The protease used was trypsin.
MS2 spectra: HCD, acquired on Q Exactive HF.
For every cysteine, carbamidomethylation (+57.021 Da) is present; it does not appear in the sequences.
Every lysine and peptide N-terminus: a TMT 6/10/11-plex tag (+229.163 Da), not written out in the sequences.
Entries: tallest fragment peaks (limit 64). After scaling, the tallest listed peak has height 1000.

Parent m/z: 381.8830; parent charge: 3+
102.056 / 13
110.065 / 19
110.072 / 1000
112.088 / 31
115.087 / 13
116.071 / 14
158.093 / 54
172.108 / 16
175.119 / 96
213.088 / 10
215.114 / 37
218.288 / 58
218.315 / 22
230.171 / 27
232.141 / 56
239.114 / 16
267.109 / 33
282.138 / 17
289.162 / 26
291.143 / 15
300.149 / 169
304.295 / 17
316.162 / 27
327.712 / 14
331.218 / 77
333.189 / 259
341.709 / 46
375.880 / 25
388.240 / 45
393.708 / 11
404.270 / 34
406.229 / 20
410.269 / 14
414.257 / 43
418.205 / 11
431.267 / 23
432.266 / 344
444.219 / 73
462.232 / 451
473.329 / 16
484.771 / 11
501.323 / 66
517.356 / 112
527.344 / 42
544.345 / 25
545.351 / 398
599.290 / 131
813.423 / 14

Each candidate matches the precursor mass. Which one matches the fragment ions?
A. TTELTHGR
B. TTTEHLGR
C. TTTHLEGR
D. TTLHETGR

It is D, TTLHETGR.

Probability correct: 99%
Ion assignments:
mz,ion
102.056,immonium E
110.072,immonium H
112.088,immonium R-NH3
158.093,y1-NH3
175.119,y1
215.114,y2-NH3
230.171,whole tag
232.141,y2
239.114,internal-HE-CO
267.109,internal-HE
291.143,y5-H2O^2
300.149,y5^2
316.162,y3-NH3
331.218,b1
333.189,y3
341.709,b4^2
375.880,parent-H2O^3
404.270,a2
406.229,b5^2
414.257,b2-H2O
432.266,b2
444.219,y4-H2O
462.232,y4
517.356,a3
527.344,b3-H2O
545.351,b3
599.290,y5
813.423,y7